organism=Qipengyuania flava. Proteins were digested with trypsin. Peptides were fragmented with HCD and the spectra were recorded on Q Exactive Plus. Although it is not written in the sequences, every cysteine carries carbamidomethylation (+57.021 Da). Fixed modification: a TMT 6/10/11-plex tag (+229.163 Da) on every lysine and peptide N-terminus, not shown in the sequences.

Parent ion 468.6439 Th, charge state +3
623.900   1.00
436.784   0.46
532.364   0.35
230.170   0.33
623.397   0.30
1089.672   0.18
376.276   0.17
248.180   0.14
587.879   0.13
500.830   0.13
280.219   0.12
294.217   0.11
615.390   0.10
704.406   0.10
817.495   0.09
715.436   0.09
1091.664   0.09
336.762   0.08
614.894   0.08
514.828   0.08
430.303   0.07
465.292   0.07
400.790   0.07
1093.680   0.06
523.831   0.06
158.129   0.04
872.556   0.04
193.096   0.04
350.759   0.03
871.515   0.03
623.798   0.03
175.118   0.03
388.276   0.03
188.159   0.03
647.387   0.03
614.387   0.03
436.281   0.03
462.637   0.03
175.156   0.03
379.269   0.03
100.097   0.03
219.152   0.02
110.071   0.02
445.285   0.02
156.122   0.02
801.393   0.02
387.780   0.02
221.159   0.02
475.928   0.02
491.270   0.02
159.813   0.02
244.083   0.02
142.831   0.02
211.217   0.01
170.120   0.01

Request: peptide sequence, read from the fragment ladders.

The precursor ion at m/z 468.6439 carries charge 3+, so its neutral mass is 1402.910 Da.

y ions: C-terminus first, starting mass water plus a proton (19.018):
y1 376.276: +357.258 = K(+229.16)
y(n) 532.364: +156.088 = possibly R, or G + V
y(n) 647.387: +115.023 = D
y(n) 704.406: +57.019 = G
y(n) 817.495: +113.089 = L/I
Spacing between the final y ion and MH+: 586.42 = K(+229.16) with the terminal +229.16

What the steps support is KLGD(156.088 Da)K; they leave the rest open. Read L as L or I.

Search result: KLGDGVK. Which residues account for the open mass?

GV weighs 156.090, for the gap of 156.088.
Total: 1402.912 Da calculated, 1402.910 Da from the precursor.

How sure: 99%
Labelled peaks:
mz,ion
230.170,cleaved tag
294.217,b(1)++
350.759,b(2)++
376.276,y(1)
379.269,b(3)++
436.784,b(4)++
462.637,prec-H2O+++
465.292,b(5)++
514.828,b(6)++
532.364,y(3)
647.387,y(4)
704.406,y(5)
817.495,y(6)
872.556,b(4)